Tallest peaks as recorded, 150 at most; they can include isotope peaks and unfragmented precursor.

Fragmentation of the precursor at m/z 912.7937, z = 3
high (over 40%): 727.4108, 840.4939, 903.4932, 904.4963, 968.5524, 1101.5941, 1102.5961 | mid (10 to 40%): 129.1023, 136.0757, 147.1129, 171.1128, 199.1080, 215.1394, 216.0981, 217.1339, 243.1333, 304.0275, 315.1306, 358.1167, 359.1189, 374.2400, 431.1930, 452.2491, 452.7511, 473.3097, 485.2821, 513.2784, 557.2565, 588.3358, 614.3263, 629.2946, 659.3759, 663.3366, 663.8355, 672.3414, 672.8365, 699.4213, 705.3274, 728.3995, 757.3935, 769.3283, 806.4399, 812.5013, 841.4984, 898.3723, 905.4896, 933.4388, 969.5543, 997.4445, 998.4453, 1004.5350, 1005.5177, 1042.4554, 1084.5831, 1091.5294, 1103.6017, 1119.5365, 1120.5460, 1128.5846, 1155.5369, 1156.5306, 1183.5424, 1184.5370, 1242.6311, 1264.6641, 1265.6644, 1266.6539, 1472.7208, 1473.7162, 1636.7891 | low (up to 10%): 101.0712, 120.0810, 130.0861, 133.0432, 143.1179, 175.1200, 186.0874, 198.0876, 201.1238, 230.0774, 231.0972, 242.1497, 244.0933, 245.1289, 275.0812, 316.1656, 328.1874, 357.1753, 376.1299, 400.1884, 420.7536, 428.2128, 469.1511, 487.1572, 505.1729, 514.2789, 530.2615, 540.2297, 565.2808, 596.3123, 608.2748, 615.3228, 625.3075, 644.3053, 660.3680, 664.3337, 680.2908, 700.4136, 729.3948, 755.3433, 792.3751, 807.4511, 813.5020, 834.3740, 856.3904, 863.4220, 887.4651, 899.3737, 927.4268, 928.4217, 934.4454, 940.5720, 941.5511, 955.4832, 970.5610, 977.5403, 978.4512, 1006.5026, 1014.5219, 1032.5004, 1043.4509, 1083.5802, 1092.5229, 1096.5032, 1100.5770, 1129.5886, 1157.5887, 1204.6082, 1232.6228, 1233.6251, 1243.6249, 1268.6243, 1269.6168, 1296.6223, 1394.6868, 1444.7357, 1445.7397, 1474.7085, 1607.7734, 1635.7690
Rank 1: RENITLLQC(cam)NTEYPTPFADVNLK
Est. probability: 0.99
PTMs: carbamidomethylation on C9
Calculated mass: 2735.3589 Da
Precursor error: +0.1 ppm
Intensity explained: 63%
Source protein: N-acetylneuraminate synthase (neuB, A0AAI8MNA6)
Residues: 166-188
Protein's organism: Helicobacter cinaedi
Order not fixed by the main ion series: R1-I4, N21-L22
Matched peaks:
* 101.0712 = immonium Q
* 120.0810 = immonium F
* 129.1023 = y1-H2O
* 130.0861 = y1-NH3
* 133.0432 = immonium C(cam)
* 136.0757 = immonium Y
* 147.1129 = y1
* 171.1128 = int PT-CO
* 198.0876 = int NT-H2O
* 199.1080 = int PT
* 215.1394 = int IT
* 216.0981 = int NT
* 217.1339 = int PF-CO
* 231.0972 = int TE
* 242.1497 = int LQ
* 244.0933 = int EN
* 245.1289 = int PF
* 275.0812 = int C(cam)N
* 316.1656 = int PFA
* 357.1753 = int ENI
* 358.1167 = int C(cam)NT-H2O
* 374.2400 = y3
* 376.1299 = int C(cam)NT
* 420.7536 = b7^2+
* 431.1930 = int PFAD
* 452.2491 = y8^2+
* 452.7511 = y8^2+ iso1
* 473.3097 = y4
* 485.2821 = a4
* 505.1729 = int C(cam)NTE
* 513.2784 = b4
* 514.2789 = b4 iso1
* 530.2615 = int PFADV
* 588.3358 = y5
* 596.3123 = b5-H2O
* 614.3263 = b5
* 629.2946 = int PTPFAD
* 644.3053 = int PFADVN
* 659.3759 = y6
* 663.3366 = b11-H2O^2+
* 663.8355 = b11-H2O^2+ iso1
* 664.3337 = b11-H2O^2+ iso2
* 672.3414 = b11^2+
* 727.4108 = b6
* 806.4399 = y7
* 812.5013 = a7
* 813.5020 = a7 iso1
* 840.4939 = b7
* 841.4984 = b7 iso1
* 903.4932 = y8
* 904.4963 = y8 iso1
* 968.5524 = b8
* 969.5543 = b8 iso1
* 970.5610 = b8 iso2
* 1004.5350 = y9
* 1083.5802 = y10-H2O
* 1084.5831 = y10-H2O iso1
* 1101.5941 = y10
* 1102.5961 = y10 iso1
* 1103.6017 = y10 iso2
* 1128.5846 = b9
* 1129.5886 = b9 iso1
* 1242.6311 = b10
* 1243.6249 = b10 iso1
* 1264.6641 = y11
* 1265.6644 = y11 iso1
* 1472.7208 = b12
* 1473.7162 = b12 iso1
* 1474.7085 = b12 iso2
* 1635.7690 = b13

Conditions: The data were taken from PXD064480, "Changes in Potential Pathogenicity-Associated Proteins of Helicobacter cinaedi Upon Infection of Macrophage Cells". organism=Helicobacter cinaedi CCUG 18818 = ATCC BAA-847. Experimental condition: strain: ATCC BAA-847. The digesting enzyme was trypsin. Recorded on Q Exactive HF.